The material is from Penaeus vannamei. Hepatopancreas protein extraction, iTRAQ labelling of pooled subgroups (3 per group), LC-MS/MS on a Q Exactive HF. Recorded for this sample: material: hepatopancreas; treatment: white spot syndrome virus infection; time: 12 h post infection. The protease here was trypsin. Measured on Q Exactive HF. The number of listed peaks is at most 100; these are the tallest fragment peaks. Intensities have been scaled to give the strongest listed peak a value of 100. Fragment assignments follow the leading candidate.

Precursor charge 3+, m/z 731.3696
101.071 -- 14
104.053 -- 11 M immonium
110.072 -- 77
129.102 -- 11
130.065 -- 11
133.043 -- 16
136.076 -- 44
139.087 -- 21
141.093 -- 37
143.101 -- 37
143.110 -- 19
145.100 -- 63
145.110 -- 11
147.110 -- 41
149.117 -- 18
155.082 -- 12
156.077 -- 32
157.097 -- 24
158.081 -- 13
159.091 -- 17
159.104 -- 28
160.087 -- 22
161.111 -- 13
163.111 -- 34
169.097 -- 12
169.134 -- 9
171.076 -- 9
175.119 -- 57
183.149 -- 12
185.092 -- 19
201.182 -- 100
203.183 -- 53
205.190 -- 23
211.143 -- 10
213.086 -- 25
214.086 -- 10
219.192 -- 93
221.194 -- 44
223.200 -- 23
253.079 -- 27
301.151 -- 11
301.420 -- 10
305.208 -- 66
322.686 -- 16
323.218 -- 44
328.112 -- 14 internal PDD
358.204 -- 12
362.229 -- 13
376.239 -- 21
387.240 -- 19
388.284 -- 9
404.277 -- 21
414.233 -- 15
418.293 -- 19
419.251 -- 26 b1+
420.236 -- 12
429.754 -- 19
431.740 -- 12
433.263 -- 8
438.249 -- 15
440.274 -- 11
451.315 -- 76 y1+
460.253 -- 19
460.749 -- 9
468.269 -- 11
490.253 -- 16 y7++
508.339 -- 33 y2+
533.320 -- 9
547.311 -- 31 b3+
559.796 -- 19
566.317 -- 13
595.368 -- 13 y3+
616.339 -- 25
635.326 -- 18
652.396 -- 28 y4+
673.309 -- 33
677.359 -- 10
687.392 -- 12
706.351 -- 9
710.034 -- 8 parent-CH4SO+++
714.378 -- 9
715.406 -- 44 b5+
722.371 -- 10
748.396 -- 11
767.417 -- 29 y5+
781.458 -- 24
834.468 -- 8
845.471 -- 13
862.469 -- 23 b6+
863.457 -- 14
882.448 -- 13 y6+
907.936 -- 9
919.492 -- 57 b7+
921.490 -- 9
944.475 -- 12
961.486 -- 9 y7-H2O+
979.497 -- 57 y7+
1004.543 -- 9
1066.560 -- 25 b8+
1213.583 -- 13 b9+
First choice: (itraq8)-NAGPAFGFM(ox)PDDGSGK(itraq8) (0.99)
Mods: an iTRAQ 8-plex tag on the N-terminus, oxidation on M9 and an iTRAQ 8-plex tag on K16 | Chemical formula: C82[13C]14H146N24[15N]2O30S | Precursor mass error: +1.8 ppm | Backbone bonds with an ion: 13 of 15 | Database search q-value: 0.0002 | Protein: Gelsolin (C7M84_011321, A0A3R7MUZ7) | Species: Penaeus vannamei | Measured neutral mass: 2191.087 Da